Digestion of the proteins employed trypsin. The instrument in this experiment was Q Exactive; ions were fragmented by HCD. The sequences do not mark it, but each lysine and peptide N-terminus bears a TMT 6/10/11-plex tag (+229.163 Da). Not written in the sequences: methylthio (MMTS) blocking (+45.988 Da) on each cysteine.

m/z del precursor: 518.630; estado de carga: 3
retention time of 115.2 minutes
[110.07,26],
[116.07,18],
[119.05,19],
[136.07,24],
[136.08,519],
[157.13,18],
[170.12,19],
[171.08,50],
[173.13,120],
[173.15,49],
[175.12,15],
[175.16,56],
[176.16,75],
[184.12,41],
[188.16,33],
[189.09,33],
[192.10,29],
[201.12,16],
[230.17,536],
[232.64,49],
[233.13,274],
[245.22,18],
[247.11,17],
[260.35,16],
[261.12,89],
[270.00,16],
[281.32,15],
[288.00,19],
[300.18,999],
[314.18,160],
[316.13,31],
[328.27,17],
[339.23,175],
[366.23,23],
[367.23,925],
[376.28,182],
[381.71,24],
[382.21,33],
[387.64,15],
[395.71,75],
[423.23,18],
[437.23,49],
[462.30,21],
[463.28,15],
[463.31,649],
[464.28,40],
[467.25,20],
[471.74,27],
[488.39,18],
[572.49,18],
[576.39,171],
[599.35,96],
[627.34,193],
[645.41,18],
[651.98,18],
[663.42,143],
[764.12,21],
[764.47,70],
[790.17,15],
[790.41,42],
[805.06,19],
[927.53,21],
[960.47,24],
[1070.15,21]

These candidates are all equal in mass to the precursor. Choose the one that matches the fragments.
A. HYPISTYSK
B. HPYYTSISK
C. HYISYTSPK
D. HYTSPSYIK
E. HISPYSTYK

Option: B; peptide: HPYYTSISK. Match counts for b and y ions: 7 for A, 14 for B, 3 for C, 3 for D and 3 for E.

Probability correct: 99%
Peak identities: 376.28 = y1, 463.31 = y2, 576.39 = y3, 663.42 = y4, 764.47 = y5, 927.53 = y6, 367.23 = b1, 184.12 = b1 2+, 464.28 = b2, 232.64 = b2 2+, 627.34 = b3, 314.18 = b3 2+, 790.41 = b4, 395.71 = b4 2+, 645.41 = y4-H2O, 437.23 = b5-H2O 2+, 960.47 = b6-H2O, 339.23 = a1, 599.35 = a3, 171.08 = internal-TS-H2O, 173.13 = internal-SI-CO, 189.09 = internal-TS, 201.12 = internal-SI, 233.13 = internal-PY-CO, 261.12 = internal-PY, 110.07 = imm. H, 136.08 = imm. Y, 230.17 = cleaved tag